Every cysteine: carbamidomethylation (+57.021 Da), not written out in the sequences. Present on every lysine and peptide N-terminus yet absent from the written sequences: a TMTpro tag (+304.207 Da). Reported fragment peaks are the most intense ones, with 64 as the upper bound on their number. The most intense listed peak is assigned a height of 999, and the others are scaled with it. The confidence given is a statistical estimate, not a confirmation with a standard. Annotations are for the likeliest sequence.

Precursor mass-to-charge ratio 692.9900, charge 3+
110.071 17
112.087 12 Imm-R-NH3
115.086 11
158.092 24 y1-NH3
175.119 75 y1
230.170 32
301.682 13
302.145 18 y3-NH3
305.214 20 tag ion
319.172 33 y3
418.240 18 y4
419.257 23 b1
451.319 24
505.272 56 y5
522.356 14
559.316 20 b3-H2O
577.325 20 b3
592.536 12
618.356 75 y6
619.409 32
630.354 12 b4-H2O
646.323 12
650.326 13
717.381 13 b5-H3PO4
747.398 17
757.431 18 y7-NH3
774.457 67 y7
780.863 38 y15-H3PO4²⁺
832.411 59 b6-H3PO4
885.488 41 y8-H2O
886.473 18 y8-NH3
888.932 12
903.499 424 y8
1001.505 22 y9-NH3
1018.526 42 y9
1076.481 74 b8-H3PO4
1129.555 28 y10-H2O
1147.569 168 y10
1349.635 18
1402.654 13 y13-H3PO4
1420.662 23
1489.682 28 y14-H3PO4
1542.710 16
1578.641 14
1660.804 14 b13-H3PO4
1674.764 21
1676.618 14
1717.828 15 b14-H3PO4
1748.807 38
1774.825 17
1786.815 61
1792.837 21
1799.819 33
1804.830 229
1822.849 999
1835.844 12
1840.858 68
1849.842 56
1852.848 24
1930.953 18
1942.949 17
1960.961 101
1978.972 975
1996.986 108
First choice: NASAS[+79.9663]DEDERLSVGSR
ID confidence: 65%
Competing matches: NAS[+79.9663]ASDEDERLSVGSR, 30%
The peaks do not settle the modification site.
Species: Rattus norvegicus | Precursor neutral mass: 2075.948 Da

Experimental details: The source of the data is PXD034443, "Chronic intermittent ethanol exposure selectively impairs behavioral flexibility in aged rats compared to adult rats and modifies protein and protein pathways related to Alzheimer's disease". organism=Rattus norvegicus. Conditions of this sample: material: hippocampus; time: young adult (8 weeks old at start); extract: phosphopeptide enrichment; tmt mix: ethanol gavage and water gavage rats; fraction: 3. The peptides come from proteins digested with trypsin. Instrument used: Q Exactive HF.